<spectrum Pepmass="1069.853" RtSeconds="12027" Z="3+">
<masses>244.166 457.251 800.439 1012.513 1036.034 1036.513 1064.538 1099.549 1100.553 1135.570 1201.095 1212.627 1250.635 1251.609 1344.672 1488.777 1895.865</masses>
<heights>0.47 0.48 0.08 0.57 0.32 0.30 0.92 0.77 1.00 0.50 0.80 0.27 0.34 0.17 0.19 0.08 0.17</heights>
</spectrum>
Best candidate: FGVSEGMVMAAGPGGEEIYLLSPDSGAKPGQR
Conf.: good, 90%
Also possible: none close
Modified residues: none | Explained intensity: 85% | Cleavages seen: 12 of 31 | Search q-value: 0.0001 | Source protein: Methionine--tRNA ligase (metG, Q88NV7) | Taxon: Pseudomonas putida | Observed mass: 3206.537 Da | Residues whose order the peaks leave open: F1-E5, G6-M7, P13-I18, Y19-L20, P23-D24, S25-K28, P29-R32
Peak annotations:
ion	m/z
y4	457.251
y8	800.439
y10	1012.513
y20++	1036.034
y21++	1064.538
y11	1099.549
y11 M+1	1100.553
y23++	1135.570
y24++	1201.095
y12	1212.627
y25++	1250.635
y27++	1344.672
y14	1488.777

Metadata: Species: Pseudomonas putida KT2440. The sample: strain: PaW85 (KT2440 isogenic); material: whole cells; genotype: truA deletion; medium: M9 glucose + casamino acids; time: mid-log phase. Proteolysis: trypsin. Instrument: LTQ Orbitrap XL.